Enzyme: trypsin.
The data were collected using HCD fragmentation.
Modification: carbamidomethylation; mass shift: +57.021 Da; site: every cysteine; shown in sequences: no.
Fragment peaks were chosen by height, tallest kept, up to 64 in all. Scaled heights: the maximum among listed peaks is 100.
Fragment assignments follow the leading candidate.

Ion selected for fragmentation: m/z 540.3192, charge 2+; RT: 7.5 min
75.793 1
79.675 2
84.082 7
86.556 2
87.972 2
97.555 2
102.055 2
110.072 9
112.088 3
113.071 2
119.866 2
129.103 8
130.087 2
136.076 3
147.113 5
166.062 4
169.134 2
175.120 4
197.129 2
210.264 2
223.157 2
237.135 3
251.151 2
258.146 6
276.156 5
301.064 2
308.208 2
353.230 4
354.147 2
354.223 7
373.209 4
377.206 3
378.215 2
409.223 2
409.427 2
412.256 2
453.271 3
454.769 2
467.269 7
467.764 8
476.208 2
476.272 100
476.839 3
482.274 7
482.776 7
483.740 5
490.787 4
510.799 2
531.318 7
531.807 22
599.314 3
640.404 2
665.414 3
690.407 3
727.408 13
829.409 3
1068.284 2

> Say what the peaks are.
y(1): 147.113
y(2): 276.156
y(3): 373.209
y(6): 727.408
y(8)++: 490.787
b(2): 197.129
b(3): 353.230
b(6)++: 354.223
b(8)++: 467.269
y(1)-H2O: 129.103
y(1)-NH3: 130.087
y(2)-H2O: 258.146
y(8)-NH3++: 482.274
b(6)-NH3: 690.407
a(2): 169.134
parent-H2O++: 531.318
parent-NH3++: 531.807
immonium K-NH3: 84.082
immonium E: 102.055
immonium R-NH3: 112.088
y(8)-NH3++ isotope: 482.776

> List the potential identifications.
VPRPTRPEK 99%